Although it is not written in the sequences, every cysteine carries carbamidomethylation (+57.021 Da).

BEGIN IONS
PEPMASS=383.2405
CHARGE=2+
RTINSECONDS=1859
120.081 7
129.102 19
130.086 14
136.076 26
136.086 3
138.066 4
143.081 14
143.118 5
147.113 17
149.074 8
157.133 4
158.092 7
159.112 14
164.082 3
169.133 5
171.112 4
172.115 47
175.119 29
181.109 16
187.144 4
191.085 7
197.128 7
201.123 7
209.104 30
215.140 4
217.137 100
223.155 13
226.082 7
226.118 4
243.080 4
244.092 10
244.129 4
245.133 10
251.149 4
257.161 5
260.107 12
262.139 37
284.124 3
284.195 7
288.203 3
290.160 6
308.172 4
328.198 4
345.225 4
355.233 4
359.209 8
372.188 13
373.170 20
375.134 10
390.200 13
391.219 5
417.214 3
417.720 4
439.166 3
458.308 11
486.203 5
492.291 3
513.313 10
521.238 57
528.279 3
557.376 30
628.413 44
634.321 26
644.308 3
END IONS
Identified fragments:
m/z 175.119: y1 +R
m/z 345.225: y3 +AV
m/z 458.308: y4 +I
m/z 557.376: y5 +V
m/z 628.413: y6 +A
m/z 209.104: b2 +HA
m/z 308.172: b3 +V
m/z 492.291: b5 +IA
m/z 158.092: y1-NH3
m/z 257.161: y2-NH3
m/z 328.198: y3-NH3
m/z 290.160: b3-H2O
m/z 181.109: a2
m/z 284.195: internal AVI
m/z 355.233: internal AVIA
Call: HAVIAVR (0.99)
Monoisotopic mass: 764.4657 Da | Precursor error: +1.0 ppm | Matched intensity: 25% | Cleavages seen: 6 of 6 | Protein match: ATP-sensitive inward rectifier potassium channel 8 (KCNJ8, Q15842) | Position in protein: 196-202 | Taxon: Homo sapiens | Precursor neutral mass: 764.466 Da | Order not shown by the fragments: none

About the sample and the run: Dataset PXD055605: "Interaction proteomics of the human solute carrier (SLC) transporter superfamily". The origin of the sample is Homo sapiens. Sample details: strain: HEK 293 Jump In T-REx; material: cells; genotype: overexpression of strep-HA-tagged SLC15A3; treatment: doxycycline induction; dose: 1 µg/mL doxycycline; time: 24 h induction; medium: high-glucose DMEM with 10% FBS; extract: StrepTactin affinity purification. Digestion enzyme: trypsin. Instrument = Q Exactive; fragmentation = HCD.